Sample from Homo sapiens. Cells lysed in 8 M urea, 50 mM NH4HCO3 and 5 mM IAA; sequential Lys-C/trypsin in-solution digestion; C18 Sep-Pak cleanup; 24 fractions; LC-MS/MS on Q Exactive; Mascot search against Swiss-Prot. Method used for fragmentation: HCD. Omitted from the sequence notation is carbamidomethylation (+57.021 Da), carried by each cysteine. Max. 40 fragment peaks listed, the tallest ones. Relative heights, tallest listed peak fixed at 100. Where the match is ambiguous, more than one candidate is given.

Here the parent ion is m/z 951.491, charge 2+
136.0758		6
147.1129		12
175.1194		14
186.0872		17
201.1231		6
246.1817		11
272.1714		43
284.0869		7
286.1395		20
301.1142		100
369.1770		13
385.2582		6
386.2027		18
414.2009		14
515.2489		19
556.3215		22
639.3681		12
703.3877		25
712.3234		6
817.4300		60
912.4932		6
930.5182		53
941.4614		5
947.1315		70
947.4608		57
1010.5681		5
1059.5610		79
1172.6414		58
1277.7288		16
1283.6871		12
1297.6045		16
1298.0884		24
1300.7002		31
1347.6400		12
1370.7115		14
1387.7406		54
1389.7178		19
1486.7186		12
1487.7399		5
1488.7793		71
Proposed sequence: ANDITSQLEINFGNLPR 0.99
Modified residues: none
Matched intensity: 69%
Stretches of unproven order: A1-N2, G13-N14
Interpreted peaks:
y1 175.1194
b2 186.0872
y2 272.1714
b3-NH3 284.0869
b3 301.1142
y3 385.2582
a4 386.2027
b4 414.2009
b5 515.2489
y5 556.3215
y6 703.3877
b7-H2O 712.3234
y7 817.4300
y8 930.5182
y9 1059.5610
y10 1172.6414
y11-NH3 1283.6871
y11 1300.7002
y12-NH3 1370.7115
y12 1387.7406
y13 1488.7793